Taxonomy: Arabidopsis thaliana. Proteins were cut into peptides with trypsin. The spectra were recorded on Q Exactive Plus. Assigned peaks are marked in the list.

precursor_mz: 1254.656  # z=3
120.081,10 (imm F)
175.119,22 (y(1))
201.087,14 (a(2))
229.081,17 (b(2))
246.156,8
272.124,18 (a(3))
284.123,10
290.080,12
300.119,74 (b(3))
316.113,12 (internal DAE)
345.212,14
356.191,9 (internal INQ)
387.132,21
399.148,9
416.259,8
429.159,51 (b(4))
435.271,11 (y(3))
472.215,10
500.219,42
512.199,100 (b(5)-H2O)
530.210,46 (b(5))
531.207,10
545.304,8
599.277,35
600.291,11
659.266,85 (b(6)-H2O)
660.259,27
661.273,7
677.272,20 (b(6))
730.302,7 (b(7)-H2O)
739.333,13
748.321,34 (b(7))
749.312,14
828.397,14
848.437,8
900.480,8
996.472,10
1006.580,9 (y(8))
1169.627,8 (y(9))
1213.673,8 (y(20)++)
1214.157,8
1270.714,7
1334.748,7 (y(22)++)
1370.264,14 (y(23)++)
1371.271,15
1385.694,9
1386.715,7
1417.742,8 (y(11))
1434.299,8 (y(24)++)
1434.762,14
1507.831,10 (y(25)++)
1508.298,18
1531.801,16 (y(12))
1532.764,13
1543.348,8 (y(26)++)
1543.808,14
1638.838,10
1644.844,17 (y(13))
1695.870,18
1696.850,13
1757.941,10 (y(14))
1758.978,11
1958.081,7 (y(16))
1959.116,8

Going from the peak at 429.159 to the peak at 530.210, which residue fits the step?
Measured gap 101.051 versus residue mass 101.048: a match to threonine (T).

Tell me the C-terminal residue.
Arginine, i.e. R.

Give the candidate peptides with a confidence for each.
[Acetyl]-ADAETFAFQAEINQLLSLIINTFYSNKEIFLR
Conf.: 99%

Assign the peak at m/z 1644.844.
Ion y(13) is the peak at m/z 1644.844: the last 13 residues (INTFYSNKEIFLR), charge 1+.

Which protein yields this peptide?
Heat shock protein 90-1 (HSP90-1, P27323), residues 2 to 33 (not unique: other genes encoding it, 15).

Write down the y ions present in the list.
y1, y3, y8, y9, y11, y12, y13, y14, y16, y20, y22, y23, y24, y25 and y26.